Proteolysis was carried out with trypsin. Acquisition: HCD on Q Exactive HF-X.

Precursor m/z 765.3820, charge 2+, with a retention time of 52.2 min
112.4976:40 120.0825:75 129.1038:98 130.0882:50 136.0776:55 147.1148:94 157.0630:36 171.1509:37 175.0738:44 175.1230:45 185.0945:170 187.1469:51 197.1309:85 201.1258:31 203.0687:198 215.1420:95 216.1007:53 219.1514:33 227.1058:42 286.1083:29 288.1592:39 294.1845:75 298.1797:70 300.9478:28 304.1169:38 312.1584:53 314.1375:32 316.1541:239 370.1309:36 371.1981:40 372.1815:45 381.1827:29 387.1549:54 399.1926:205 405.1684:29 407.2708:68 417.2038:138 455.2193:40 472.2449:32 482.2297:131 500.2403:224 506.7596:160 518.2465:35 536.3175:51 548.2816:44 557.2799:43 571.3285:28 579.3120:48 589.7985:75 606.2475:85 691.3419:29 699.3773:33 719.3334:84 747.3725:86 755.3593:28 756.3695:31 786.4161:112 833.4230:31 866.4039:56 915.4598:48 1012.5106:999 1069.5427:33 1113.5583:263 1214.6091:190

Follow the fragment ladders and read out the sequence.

Converting the precursor at m/z 765.3820 (2+) to neutral mass gives 1528.749 Da.

Here is the y series, read from the C-terminus and starting from water plus a proton (19.018):
y1 147.1148: +128.0970 = K
y2 294.1845: +147.0697 = F
y3 407.2708: +113.0863 = L/I
y4 536.3175: +129.0467 = E
y5 699.3773: +163.0598 = Y
y6 786.4161: +87.0388 = S
y7 915.4598: +129.0437 = E
y8 1012.5106: +97.0508 = P
y9 1113.5583: +101.0477 = T
y10 1214.6091: +101.0508 = T
The gap from the last y ion to the whole peptide (MH+) is 315.15, which corresponds to an unread stretch

Reading from the N-terminal end, the b series starts at a proton (1.007):
b2 203.0687: +202.0614 = a gap that may be A + M, or C + V, or D + S (this step gives no order)
b3 316.1541: +113.0854 = L/I
b4 417.2038: +101.0497 = T
b5 518.2465: +101.0427 = T

Sequence with mass gaps: [202.0614 Da]LTTPESYELFK. Any L could be I.

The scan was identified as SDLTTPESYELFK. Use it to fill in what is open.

- SD: calculated 202.059, observed 202.0614
Total: 1528.730 Da calculated, 1528.749 Da from the precursor.

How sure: high, 99%
Assigned peaks: imm F (120.0825) | y1-H2O (129.1038) | y1-NH3 (130.0882) | imm Y (136.0776) | y1 (147.1148) | a2 (175.0738) | internal LT-CO (187.1469) | internal LT-H2O (197.1309) | b2 (203.0687) | internal LT (215.1420) | internal PE (227.1058) | a3 (288.1592) | y2 (294.1845) | internal PES (314.1375) | b3 (316.1541) | b4-H2O (399.1926) | y3 (407.2708) | b4 (417.2038) | b5-H2O (500.2403) | y8²⁺ (506.7596) | b5 (518.2465) | y4 (536.3175) | y9-H2O²⁺ (548.2816) | y9²⁺ (557.2799) | internal PESYE (606.2475) | y5 (699.3773) | internal PESYEL (719.3334) | p-H2O²⁺ (756.3695) | y6 (786.4161) | y7 (915.4598) | y8 (1012.5106) | y9 (1113.5583) | y10 (1214.6091)